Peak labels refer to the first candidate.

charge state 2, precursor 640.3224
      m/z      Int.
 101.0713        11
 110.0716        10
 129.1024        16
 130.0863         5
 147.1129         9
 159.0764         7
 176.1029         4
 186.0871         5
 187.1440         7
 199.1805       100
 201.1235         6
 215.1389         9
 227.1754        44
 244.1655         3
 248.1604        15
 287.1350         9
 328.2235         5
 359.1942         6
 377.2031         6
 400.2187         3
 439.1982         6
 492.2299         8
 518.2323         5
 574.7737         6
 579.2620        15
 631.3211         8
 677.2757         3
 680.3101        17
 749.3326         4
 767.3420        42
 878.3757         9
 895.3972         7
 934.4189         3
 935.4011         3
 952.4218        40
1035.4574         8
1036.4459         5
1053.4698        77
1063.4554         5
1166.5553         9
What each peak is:
147.1129	y1
248.1604	y2
377.2031	y3
492.2299	y4
579.2620	y5
680.3101	y6
767.3420	y7
895.3972	y8
952.4218	y9
1053.4698	y10
1166.5553	y11
227.1754	b2
328.2235	b3
129.1024	y1-H2O
130.0863	y1-NH3
359.1942	y3-H2O
749.3326	y7-H2O
878.3757	y8-NH3
439.1982	y8-H2O²⁺
934.4189	y9-H2O
935.4011	y9-NH3
1035.4574	y10-H2O
1036.4459	y10-NH3
518.2323	y10-H2O²⁺
574.7737	y11-H2O²⁺
199.1805	a2
631.3211	precursor-H2O²⁺
159.0764	int TG
186.0871	int GQ
187.1440	int LT-CO
215.1389	int LT
287.1350	int TGQ
400.2187	int LTGQ
101.0713	immonium Q
Candidate: ILTGQSTSDETK
How sure: firm, 99%
PTMs: none | Formula: C52H90N14O23 | Monoisotopic mass: 1278.6303 Da | Bonds covered: 11 of 11 | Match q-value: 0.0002 | Neutral mass: 1278.630 Da | Residues the ladder does not order: none

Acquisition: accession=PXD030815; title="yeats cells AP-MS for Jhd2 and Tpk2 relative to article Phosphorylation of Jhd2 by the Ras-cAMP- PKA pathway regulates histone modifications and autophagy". The sample originates from Saccharomyces cerevisiae. Experimental condition: material: affinity-purified protein complexes from cell lysate; medium: YPD rich medium; time: grown to OD600 1.0; extract: anti-FLAG or IgG bead affinity purification, on-bead trypsin digest. The digestion used trypsin. Fragmentation by HCD; spectra measured on Q Exactive HF.